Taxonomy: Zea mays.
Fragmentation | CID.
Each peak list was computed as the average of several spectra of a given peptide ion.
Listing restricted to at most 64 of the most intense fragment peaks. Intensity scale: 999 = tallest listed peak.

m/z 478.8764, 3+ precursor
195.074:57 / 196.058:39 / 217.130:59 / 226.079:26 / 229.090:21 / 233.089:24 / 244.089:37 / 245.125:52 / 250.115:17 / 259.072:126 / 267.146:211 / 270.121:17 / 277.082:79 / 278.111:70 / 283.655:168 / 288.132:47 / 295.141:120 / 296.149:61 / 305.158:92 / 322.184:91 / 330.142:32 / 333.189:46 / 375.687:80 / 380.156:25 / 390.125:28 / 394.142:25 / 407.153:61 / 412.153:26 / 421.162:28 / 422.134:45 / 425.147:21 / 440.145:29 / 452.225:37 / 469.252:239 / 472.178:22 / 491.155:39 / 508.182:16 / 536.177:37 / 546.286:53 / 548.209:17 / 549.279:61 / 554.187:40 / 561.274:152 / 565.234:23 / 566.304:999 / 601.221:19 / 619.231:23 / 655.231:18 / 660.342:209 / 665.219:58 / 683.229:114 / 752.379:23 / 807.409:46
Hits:
1. EM(ox)YNEWPFFR (0.99)
Modified residues: oxidation on M2 | Theoretical neutral mass: 1433.6074 Da | Matched intensity: 73% | Bond coverage: 7 of 9 | Residues whose order the peaks leave open: E1-M2, F9-R10
Assignments: {"y4": 566.30, "y3": 469.25, "internal-FF-CO": 267.15, "y4^2": 283.66, "b2-H2O": 259.07, "internal-FF": 295.14, "b5": 683.23, "y2-NH3": 305.16, "y2": 322.18, "b2": 277.08, "internal-YN": 278.11, "y4-NH3": 549.28, "internal-YNE": 407.15, "internal-PF-CO": 217.13, "b5-H2O": 665.22, "internal-PF": 245.13, "b3-H2O": 422.13, "b4": 554.19, "b4-H2O": 536.18, "y3-NH3": 452.23, "internal-NE": 244.09, "b3": 440.15, "internal-NE-H2O": 226.08, "a3": 412.15, "y5": 752.38, "b5-CH4SO": 619.23, "internal-M(ox)YN": 425.15, "a5": 655.23, "internal-YN-CO": 250.12}